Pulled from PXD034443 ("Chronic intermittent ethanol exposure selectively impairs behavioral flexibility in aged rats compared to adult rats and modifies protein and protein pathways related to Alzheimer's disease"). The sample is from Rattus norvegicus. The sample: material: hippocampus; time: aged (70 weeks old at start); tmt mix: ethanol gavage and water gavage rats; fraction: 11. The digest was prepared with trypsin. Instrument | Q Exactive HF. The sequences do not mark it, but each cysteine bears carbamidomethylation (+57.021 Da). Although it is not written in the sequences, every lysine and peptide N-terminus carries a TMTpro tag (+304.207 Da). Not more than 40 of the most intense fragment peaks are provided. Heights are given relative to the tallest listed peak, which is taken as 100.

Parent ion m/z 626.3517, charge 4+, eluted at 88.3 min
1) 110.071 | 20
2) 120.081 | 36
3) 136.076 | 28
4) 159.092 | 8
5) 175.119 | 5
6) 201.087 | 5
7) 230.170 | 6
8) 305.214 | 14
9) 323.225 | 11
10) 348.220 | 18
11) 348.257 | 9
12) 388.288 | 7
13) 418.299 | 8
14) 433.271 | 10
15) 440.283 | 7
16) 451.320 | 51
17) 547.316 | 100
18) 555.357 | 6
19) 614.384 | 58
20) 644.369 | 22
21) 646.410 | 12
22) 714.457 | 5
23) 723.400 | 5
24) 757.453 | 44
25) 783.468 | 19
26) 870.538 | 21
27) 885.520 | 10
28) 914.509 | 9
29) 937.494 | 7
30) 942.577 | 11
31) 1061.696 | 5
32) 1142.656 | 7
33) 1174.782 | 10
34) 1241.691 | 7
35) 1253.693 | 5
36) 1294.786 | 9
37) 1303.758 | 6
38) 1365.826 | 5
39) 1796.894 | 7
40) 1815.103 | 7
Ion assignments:
imm(Y)	136.076
int(AE)	201.087
tag ion	305.214
b(1)	433.271
y(1)	451.320
b(2)	547.316
y(2)	614.384
b(3)	644.369
b(4)	757.453
b(5)	870.538
Interpretation: QNPLLAEAYSNLGNVYK
Posterior probability: 90%
Also possible: none in contention
Modified residues: only the fixed ones
Precursor mass error: +0.1 ppm
Share of listed intensity explained: 55%
Bonds covered: 7 of 16
Protein: UDP-N-acetylglucosamine--peptide N-acetylglucosaminyltransferase 110 kDa subunit (Ogt, P56558)
Protein positions: 74-90
Organism: Rattus norvegicus
Measured neutral mass: 2501.378 Da